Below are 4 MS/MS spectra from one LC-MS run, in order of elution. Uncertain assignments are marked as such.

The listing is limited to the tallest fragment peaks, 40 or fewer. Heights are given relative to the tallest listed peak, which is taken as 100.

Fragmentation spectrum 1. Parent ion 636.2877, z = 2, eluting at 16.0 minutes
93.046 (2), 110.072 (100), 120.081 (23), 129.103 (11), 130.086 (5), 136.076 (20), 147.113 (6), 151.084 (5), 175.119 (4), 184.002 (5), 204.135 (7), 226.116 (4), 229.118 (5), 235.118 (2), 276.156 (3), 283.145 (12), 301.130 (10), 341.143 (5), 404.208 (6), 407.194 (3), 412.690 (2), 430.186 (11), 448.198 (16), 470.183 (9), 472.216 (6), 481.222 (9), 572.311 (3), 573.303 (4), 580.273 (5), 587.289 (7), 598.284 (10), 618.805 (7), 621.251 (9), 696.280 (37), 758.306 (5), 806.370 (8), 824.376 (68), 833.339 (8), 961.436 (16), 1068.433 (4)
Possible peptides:
  FYHPEKEDGK plus a sodium ion in place of a proton (+21.982 Da), site not determined [0.90]
Species: Homo sapiens
Peak assignments:
immonium H	110.072
immonium F	120.081
y1-H2O	129.103
y1-NH3	130.086
immonium Y	136.076
y1	147.113
y2	204.135
internal-HP	235.118
a2	283.145
internal-YH	301.130
y3	341.143
y7^2+	412.690
b3-H2O	430.186
b3	448.198
y4	470.183
y8-H2O^2+	472.216
y8^2+	481.222
y5-H2O	580.273
y5	598.284
internal-PEKED[Cation:Na]	621.251
y7-H2O	806.370
y7	824.376
y8	961.436
b8	1068.433

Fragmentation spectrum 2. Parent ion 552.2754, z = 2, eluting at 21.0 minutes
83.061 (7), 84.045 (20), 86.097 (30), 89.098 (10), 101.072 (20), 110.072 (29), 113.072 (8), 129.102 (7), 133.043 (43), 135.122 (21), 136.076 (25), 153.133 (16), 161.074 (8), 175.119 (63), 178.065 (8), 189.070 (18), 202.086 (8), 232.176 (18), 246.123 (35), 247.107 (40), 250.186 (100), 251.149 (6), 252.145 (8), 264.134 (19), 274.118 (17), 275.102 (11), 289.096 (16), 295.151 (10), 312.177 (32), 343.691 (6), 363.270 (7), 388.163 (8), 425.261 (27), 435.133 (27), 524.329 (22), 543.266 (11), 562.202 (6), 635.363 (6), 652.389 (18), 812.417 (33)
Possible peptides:
  QYC[Carbamidomethyl]QVIHR [0.99]
Theoretical neutral mass: 1102.5342 Da
Intensity explained: 61%
Backbone bonds with an ion: 6 of 7
Species: Homo sapiens
Peak assignments:
immonium Q-NH3	84.045
immonium L/I	86.097
a1	101.072
immonium H	110.072
immonium C(cam)	133.043
immonium Y	136.076
y1	175.119
internal-IH	251.149
a2	264.134
b2-H2O	274.118
b2-NH3	275.102
internal-C[Carbamidomethyl]Q	289.096
y2-NH3	295.151
y2	312.177
internal-C[Carbamidomethyl]QV	388.163
y3	425.261
b3-NH3	435.133
y4	524.329
precursor-H2O^2+	543.266
b4-H2O	562.202
y5-NH3	635.363
y5	652.389
y6	812.417

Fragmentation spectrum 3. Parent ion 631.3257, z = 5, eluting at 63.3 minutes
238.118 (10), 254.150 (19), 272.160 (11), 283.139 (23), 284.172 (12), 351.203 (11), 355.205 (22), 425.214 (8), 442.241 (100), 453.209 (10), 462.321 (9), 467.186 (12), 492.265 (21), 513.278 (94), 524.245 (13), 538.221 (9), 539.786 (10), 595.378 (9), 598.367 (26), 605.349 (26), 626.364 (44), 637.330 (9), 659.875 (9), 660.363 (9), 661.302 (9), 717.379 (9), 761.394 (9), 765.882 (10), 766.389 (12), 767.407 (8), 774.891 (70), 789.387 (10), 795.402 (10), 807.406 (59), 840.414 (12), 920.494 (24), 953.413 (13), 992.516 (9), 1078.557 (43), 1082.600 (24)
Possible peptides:
  KVADALT[Formyl]NAVAHVDDMPNALSALSDLHAHK [0.20]
  [Formyl]-KVADALTNAVAHVDDMPNALSALSDLHAHK [0.15]
Peak assignments (top candidate):
internal-ALS-H2O	254.150
internal-ALS	272.160
internal-PNA	283.139
y2	284.172
y3	355.205
internal-SDLH	453.209
internal-HVDD	467.186
y4	492.265
y10^2+	539.786
b6	598.367
y5	605.349
b14^2+	717.379
b15-H2O^2+	765.882
b15-H2O^2+ isotope	766.389
b15^2+	774.891
y7-H2O	789.387
y7	807.406
b16^2+	840.414
y8	920.494
y10	1078.557
b11	1082.600

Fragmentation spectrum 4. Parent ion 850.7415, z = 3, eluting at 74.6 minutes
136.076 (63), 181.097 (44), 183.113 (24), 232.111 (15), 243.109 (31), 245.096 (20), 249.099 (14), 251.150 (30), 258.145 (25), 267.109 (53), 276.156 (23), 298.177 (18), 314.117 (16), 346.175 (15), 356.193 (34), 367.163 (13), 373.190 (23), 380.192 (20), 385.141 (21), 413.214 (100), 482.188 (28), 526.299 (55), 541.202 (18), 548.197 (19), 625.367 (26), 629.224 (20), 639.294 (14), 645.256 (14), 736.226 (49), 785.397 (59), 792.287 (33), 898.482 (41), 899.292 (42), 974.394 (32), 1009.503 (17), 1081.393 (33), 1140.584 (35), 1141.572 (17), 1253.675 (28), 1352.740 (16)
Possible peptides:
  M[Oxidation]P[Oxidation]C[Carbamidomethyl]AEDYLSVVLNQLC[Carbamidomethyl]VLHEK [0.35]
Peak assignments:
immonium Y	136.076
internal-NQ	243.109
internal-HE-H2O	249.099
internal-LH	251.150
y2-H2O	258.145
internal-HE	267.109
y2	276.156
internal-LNQ	356.193
internal-LC[Carbamidomethyl]V	373.190
internal-LHE	380.192
y3	413.214
y4	526.299
y5	625.367
b6	736.226
y6	785.397
y7	898.482
b7	899.292
b9-H2O	1081.393
y9	1140.584
y10	1253.675
y11	1352.740

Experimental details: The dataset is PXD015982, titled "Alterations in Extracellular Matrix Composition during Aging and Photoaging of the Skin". The specimen is from Homo sapiens. Sample details: material: skin, inner arm (sun-protected); extract: cellular fraction (NaCl/CHAPS). Proteolytic enzyme: trypsin. The instrument in this experiment was LTQ Orbitrap Velos.